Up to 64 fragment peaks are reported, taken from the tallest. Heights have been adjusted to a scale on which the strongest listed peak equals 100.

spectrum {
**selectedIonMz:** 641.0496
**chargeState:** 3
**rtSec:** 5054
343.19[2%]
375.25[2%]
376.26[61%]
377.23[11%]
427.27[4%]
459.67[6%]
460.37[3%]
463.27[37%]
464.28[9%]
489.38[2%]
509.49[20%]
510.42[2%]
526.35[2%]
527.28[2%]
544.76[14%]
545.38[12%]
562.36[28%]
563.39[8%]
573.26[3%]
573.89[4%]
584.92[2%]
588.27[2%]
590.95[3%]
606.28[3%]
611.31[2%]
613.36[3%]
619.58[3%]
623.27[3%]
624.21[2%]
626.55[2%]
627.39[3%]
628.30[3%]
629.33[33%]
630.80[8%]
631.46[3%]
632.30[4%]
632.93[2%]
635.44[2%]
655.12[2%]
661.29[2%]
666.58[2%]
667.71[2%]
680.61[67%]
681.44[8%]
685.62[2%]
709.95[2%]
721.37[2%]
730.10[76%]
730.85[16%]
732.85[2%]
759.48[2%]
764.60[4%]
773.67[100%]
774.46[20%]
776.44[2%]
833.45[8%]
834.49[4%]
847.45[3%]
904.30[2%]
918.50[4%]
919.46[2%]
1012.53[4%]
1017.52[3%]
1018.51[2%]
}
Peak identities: 376.26 = y1 +K[TMT6plex], 463.27 = y2 +S, 562.36 = y3 +V, 776.44 = y5 +DV, 833.45 = y6 +G, 847.45 = b6, 918.50 = b7 +A, 1017.52 = b8 +V, 509.49 = b8^2+, 544.76 = b9^2+ +A, 630.80 = b11^2+ +GD, 680.61 = b12^2+ +V, 730.10 = b13^2+ +V, 773.67 = b14^2+ +S, 377.23 = y1 iso1, 464.28 = y2 iso1, 563.39 = y3 iso1, 834.49 = y6 iso1, 919.46 = b7 iso1, 1018.51 = b8 iso1
Plausible peptides: {"[TMT6plex]-TFAQGLAVAGDVVSK[TMT6plex]": "99%"}
Modified residues: a TMT 6/10/11-plex tag on the N-terminus and a TMT 6/10/11-plex tag on K15; Formula: C81[13C]8H147N19[15N]2O25; Mass error: +9.5 ppm; Backbone bonds with an ion: 9 of 14; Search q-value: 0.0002; Taxon: Homo sapiens; Measured neutral mass: 1920.127 Da; Residues the ladder does not order: T1-L6

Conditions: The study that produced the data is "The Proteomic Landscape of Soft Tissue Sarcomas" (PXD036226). The sample is from Homo sapiens. Recorded for this sample: material: formalin-fixed paraffin-embedded tumour tissue; clinical group: soft tissue sarcoma; mixed: 10 sarcoma patient samples plus pooled reference; fraction: high-pH fraction 05. Peptides were produced with trypsin as the protease. Setup: Orbitrap Fusion Lumos, CID. Fragments were measured at unit resolution, so match them within 0.5 m/z.